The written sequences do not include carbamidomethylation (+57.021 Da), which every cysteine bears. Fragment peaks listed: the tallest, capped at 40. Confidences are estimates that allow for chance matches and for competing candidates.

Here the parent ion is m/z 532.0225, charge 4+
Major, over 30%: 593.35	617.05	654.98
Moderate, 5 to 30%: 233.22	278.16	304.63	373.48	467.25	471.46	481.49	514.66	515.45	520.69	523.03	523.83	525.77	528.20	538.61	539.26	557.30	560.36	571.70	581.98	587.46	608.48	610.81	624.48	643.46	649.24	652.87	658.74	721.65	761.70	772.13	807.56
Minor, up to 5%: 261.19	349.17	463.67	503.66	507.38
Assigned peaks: y4 at 471.46, y5 +H at 608.48, y6++ +H at 373.48, y10++ at 560.36, y11++ +K at 624.48, y12++ +G at 652.87, y13++ +H at 721.65, y13+++ at 481.49, y14++ +T at 772.13, y15++ +A at 807.56, y16+++ +Y at 593.35, y17+++ +A at 617.05, y18+++ +N at 654.98, b2 +YN at 278.16, b3 +A at 349.17, b2-NH3 at 261.19
Peptide call: YNAYATHGKTSSVHHAKPR
P(correct): 0.99
Modified residues: none | Precursor error: -0.2 ppm | Matched intensity: 55% | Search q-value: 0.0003 | Protein: Rho GTPase-activating protein 32 isoform X1 (ARHGAP32, A0ABM5EPP3) | Position in protein: 1563-1581 | Residues whose order the peaks leave open: T10-V13, A16-R19

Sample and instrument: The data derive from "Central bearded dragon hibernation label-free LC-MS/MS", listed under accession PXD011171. The biological source of the sample is Pogona vitticeps. The protease used was trypsin. Which instrument? Orbitrap Fusion Lumos. MS2 resolution: low (0.5 m/z tolerance).